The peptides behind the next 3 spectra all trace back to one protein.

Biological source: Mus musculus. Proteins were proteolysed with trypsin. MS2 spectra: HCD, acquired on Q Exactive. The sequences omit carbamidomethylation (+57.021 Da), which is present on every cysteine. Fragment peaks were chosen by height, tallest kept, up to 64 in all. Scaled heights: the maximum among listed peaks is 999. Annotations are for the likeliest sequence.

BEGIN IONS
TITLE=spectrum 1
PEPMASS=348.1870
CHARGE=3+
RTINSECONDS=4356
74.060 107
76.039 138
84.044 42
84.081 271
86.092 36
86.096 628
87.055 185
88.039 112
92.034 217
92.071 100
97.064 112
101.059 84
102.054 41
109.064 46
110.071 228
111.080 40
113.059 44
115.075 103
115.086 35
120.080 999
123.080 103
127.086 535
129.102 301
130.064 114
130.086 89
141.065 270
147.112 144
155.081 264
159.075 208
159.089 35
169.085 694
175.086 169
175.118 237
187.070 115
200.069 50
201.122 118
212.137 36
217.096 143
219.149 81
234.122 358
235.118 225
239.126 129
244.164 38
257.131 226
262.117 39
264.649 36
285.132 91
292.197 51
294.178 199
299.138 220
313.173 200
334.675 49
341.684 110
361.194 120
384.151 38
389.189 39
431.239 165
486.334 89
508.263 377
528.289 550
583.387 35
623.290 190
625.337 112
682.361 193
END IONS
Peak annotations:
147.112	y1 +K
74.060	y1++
294.178	y2 +F
431.239	y3 +H
528.289	y4 +P
264.649	y4++
625.337	y5 +P
313.173	y5++
682.361	y6 +G
341.684	y6++
262.117	b2 +NF
129.102	y1-H2O
130.086	y1-NH3
87.055	a1
234.122	a2
389.189	internal-GPPH
84.081	immonium K-NH3
110.071	immonium H
120.080	immonium F
Plausible peptides: {"NFVGPPHFK": "almost certain"}

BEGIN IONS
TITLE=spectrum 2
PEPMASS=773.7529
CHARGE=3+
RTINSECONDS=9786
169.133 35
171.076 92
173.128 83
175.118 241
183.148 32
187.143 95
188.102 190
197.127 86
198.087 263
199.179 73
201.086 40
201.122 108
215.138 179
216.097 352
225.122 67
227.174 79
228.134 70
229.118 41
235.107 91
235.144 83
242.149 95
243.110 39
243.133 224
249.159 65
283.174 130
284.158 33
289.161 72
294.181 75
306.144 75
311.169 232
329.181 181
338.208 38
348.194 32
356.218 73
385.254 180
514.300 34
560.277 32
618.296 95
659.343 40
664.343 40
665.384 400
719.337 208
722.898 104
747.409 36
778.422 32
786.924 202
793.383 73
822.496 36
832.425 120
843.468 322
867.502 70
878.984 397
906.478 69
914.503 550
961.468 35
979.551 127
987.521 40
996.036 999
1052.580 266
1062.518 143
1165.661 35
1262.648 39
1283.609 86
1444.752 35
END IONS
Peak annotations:
175.118	y1 +R
385.254	y3 +PL
514.300	y4 +E
665.384	y11++
722.898	y12++ +D
786.924	y13++ +Q
843.468	y14++ +L
878.984	y15++ +A
914.503	y16++ +A
996.036	y17++ +Y
1052.580	y18++ +I
216.097	b2 +NT
329.181	b3 +I
867.502	y7-NH3
1165.661	y10-NH3
987.521	y17-NH3++
198.087	b2-H2O
311.169	b3-H2O
188.102	a2
173.128	internal-VT-CO
187.143	internal-TI-CO
197.127	internal-TI-H2O
201.122	internal-VT
215.138	internal-TI
228.134	internal-QV
235.107	internal-YA
242.149	internal-LQ
306.144	internal-YAA
Plausible peptides: {"NTIYAALQDFAQVTLREPLR": "almost certain"}

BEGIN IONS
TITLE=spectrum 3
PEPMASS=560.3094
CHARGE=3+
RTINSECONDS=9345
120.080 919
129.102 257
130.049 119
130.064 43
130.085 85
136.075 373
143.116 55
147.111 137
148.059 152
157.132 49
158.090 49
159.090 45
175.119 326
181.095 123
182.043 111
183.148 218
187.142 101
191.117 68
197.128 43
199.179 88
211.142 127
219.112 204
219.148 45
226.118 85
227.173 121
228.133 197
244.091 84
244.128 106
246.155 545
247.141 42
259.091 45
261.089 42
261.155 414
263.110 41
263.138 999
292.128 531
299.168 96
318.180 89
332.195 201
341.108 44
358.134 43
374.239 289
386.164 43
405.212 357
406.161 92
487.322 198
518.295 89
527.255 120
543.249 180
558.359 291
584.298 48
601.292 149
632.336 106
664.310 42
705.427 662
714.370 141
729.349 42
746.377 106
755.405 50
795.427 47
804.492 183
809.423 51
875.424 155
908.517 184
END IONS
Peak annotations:
147.111	y1 +K
261.155	y2 +N
374.239	y3 +L
487.322	y4 +I
558.359	y5 +A
705.427	y6 +F
804.492	y7 +V
292.128	b2 +YQ
405.212	b3 +I
518.295	b4 +L
632.336	b5 +N
746.377	b6 +N
875.424	b7 +E
129.102	y1-H2O
130.085	y1-NH3
244.128	y2-NH3
729.349	b6-NH3
191.117	internal-FA-CO
199.179	internal-IL-CO
219.112	internal-FA
219.148	internal-VF-CO
227.173	internal-IL
228.133	internal-LN
244.091	internal-NE
247.141	internal-VF
318.180	internal-VFA
332.195	internal-FAI
358.134	internal-NNE
120.080	immonium F
136.075	immonium Y
Plausible peptides: {"YQILNNEVFAILNK": "almost certain"}

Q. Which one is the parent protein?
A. Cytoplasmic FMR1-interacting protein 2 (Cyfip2, Q5SQX6).

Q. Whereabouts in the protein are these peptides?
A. NTIYAALQDFAQVTLREPLR (477-496), NFVGPPHFK (906-914), YQILNNEVFAILNK (1210-1223).

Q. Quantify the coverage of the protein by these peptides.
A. The peptides cover 43 of the 1253 residues, i.e. 3%.